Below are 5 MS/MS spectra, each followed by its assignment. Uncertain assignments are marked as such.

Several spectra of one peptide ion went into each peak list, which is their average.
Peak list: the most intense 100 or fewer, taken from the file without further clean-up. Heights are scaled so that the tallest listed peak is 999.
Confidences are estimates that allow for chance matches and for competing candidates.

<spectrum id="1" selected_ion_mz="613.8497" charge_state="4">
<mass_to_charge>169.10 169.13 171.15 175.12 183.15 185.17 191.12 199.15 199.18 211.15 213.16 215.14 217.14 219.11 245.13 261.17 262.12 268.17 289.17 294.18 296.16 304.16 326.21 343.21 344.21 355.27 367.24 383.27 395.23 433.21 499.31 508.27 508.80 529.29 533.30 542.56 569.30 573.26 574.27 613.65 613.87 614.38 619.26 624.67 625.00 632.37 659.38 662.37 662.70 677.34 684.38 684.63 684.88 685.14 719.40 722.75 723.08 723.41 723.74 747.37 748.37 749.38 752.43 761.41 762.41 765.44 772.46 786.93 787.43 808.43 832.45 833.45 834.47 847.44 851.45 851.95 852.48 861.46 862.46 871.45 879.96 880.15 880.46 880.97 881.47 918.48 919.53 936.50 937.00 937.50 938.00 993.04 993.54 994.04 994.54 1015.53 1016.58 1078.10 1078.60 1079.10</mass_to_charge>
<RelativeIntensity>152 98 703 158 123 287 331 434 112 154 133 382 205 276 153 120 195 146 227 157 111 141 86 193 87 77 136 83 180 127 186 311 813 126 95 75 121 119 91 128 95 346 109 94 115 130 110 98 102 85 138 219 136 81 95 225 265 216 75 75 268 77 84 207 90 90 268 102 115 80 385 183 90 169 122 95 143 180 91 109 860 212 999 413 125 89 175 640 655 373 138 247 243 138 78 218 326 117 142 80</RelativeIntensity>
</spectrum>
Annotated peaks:
175.12: y1
304.16: y2
433.21: y3
747.37: y6
786.93: y13²⁺
851.45: y14²⁺
879.96: y15²⁺
936.50: y16²⁺
624.67: y16³⁺
993.04: y17²⁺
662.37: y17³⁺
1078.10: y19²⁺
199.15: b2
871.45: y15-NH3²⁺
171.15: a2
383.27: int. VGLL
625.00: y16³⁺ 13C
662.70: y17³⁺ 13C
787.43: y13²⁺ 13C
851.95: y14²⁺ 13C
880.46: y15²⁺ 13C
880.97: y15²⁺ 13C2
881.47: y15²⁺ 13C3
937.00: y16²⁺ 13C
937.50: y16²⁺ 13C2
938.00: y16²⁺ 13C3
993.54: y17²⁺ 13C
994.04: y17²⁺ 13C2
994.54: y17²⁺ 13C3
1078.60: y19²⁺ 13C
1079.10: y19²⁺ 13C2
Candidates, best first:
#1 VVVGLLLGEVIRTNELKADEER, probability 0.99
Modifications: none; Chemical formula: C107H186N30O35; Bond coverage: 11 of 21

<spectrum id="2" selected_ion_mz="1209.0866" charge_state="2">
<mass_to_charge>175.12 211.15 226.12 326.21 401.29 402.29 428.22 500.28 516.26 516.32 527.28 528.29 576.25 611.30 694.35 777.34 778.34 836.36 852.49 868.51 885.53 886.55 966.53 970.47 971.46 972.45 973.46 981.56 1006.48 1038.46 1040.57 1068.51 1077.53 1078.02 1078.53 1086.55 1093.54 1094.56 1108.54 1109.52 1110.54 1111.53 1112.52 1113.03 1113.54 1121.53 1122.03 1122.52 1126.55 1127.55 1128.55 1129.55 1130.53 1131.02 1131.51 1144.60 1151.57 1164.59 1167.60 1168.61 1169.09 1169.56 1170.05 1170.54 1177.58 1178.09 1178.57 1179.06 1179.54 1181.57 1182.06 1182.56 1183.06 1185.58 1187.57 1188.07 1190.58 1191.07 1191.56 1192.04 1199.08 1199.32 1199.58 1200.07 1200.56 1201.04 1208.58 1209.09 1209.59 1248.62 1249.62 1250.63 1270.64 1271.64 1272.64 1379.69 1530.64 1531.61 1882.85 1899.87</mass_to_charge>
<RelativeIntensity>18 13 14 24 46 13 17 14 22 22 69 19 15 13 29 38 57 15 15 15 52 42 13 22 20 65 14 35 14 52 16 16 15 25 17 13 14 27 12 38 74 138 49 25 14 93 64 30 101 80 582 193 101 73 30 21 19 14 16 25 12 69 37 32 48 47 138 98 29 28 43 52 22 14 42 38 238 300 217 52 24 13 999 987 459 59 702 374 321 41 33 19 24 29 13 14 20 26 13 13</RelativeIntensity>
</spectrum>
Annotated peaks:
175.12: y1
401.29: y3
516.32: y4
885.53: y7
868.51: y7-NH3
1040.57: y9-NH3
1168.61: y10-H2O
1169.56: y10-NH3
1006.48: y18-H2O²⁺
226.12: b3-H2O
1209.09: p²⁺
402.29: y3 13C
886.55: y7 13C
1209.59: p²⁺ 13C
Candidates, best first:
#1 GVSGSCNIDVVCPEGDGRRDIIR, probability 0.60

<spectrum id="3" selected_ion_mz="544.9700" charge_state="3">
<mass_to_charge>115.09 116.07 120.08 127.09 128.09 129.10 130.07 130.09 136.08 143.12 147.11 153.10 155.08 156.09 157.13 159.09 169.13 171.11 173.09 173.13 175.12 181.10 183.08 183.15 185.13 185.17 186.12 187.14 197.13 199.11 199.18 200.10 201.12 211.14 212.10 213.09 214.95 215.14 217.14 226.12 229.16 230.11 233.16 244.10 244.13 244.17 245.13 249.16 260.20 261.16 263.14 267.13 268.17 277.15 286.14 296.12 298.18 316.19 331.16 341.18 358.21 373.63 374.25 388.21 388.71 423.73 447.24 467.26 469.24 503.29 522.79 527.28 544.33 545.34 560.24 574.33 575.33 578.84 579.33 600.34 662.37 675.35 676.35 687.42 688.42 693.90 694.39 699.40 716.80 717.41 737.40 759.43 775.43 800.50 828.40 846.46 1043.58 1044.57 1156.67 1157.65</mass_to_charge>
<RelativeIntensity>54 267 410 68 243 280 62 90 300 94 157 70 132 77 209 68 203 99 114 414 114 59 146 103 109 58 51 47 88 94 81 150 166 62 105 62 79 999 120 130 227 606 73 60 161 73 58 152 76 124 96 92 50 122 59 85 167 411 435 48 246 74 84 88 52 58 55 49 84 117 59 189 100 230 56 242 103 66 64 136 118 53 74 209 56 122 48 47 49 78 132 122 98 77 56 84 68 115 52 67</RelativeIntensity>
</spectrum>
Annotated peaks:
147.11: y1
374.25: y3
503.29: y4
574.33: y5
687.42: y6
800.50: y7
1044.57: y9
522.79: y9²⁺
1157.65: y10
579.33: y10²⁺
717.41: y12²⁺
200.10: b2
129.10: y1-H2O
130.09: y1-NH3
183.08: b2-NH3
136.08: Imm-Y
575.33: y5 13C
688.42: y6 13C
Candidates, best first:
#1 AQYLIDQ[+0.9840]LLAEARK, probability 0.99
Modifications: deamidation on Q7; Chemical formula: C73H121N19O23; Bond coverage: 9 of 13

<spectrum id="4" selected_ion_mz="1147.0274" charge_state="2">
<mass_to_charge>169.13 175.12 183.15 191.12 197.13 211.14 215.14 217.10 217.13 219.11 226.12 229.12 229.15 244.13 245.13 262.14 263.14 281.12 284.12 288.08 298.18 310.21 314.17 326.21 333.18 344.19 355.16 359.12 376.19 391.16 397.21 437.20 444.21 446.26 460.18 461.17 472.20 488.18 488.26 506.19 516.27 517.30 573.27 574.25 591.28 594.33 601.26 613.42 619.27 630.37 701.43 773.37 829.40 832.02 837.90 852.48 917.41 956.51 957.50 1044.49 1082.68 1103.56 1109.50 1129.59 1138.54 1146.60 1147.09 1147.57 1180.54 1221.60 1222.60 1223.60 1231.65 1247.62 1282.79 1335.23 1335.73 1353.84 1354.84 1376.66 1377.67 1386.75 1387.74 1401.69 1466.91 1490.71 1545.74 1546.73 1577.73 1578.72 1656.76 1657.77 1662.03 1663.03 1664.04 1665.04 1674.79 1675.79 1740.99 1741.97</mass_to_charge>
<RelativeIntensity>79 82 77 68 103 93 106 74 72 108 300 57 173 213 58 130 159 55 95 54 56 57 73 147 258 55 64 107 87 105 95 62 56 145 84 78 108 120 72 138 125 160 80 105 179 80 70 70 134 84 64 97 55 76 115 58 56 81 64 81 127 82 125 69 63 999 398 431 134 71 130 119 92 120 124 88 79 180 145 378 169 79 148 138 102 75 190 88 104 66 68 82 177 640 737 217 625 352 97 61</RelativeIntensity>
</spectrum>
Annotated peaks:
262.14: y2
333.18: y3
446.26: y4
517.30: y5
701.43: y7
1109.50: y8
1180.54: y9
1376.66: y11
1490.71: y12
1577.73: y13
1674.79: y14
837.90: y14²⁺
219.11: b2
391.16: b4
506.19: b5
619.27: b6
917.41: b9
244.13: y2-H2O
1656.76: y14-H2O
1657.77: y14-NH3
488.18: b5-H2O
601.26: b6-H2O
191.12: a2
591.28: a6
288.08: int. GDD
298.18: int. LPS
359.12: int. AGDD
245.13: y2-H2O 13C
1377.67: y11 13C
1578.72: y13 13C
1675.79: y14 13C
Candidates, best first:
#1 FAGDDLPSNPVAC[+305.0682]ALAIADK, probability 0.99
Modifications: glutathionylation on C13; Chemical formula: C97H153N25O35S2; Bond coverage: 14 of 19

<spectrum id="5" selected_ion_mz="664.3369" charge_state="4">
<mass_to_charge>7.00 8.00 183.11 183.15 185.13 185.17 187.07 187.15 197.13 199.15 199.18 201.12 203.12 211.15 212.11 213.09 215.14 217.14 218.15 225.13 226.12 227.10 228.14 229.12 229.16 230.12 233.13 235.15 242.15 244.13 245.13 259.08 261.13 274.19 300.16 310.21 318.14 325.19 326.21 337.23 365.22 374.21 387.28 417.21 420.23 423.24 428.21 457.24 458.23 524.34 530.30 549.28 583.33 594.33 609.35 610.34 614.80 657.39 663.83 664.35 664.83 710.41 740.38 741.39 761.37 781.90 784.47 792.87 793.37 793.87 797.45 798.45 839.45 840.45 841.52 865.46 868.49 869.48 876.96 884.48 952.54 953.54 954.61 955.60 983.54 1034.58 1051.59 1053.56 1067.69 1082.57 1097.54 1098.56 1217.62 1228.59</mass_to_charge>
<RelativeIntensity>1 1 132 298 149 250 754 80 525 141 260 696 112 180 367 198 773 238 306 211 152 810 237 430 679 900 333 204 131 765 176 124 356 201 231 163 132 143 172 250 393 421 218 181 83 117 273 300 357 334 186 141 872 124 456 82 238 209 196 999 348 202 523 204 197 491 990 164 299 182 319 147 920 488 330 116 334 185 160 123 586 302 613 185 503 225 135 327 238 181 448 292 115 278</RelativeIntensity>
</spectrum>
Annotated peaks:
274.19: y2
387.28: y3
524.34: y4
710.41: y5
797.45: y6
868.49: y7
1097.54: y9
549.28: y9²⁺
1228.59: y10
614.80: y10²⁺
423.24: b3
740.38: b6
839.45: b7
420.23: b7²⁺
952.54: b8
1051.59: b9
793.37: y13-H2O²⁺
203.12: b3-H2O²⁺
1034.58: b9-NH3
664.35: p⁴⁺
318.14: int. PGY
417.21: int. PGYV
530.30: int. PGYVL
741.39: b6 13C
793.87: y13-H2O²⁺ 13C
798.45: y6 13C
840.45: b7 13C
869.48: y7 13C
953.54: b8 13C
1098.56: y9 13C
Candidates, best first:
#1 KFFPGYVLVQ[+0.9840]M[+15.9949]VMNDASWHLVR, probability 0.95
Modifications: deamidation on Q10 and oxidation on M11; Chemical formula: C124H184N30O31S2; Bond coverage: 13 of 21

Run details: Sample organism: Escherichia coli. Fragmentation: HCD.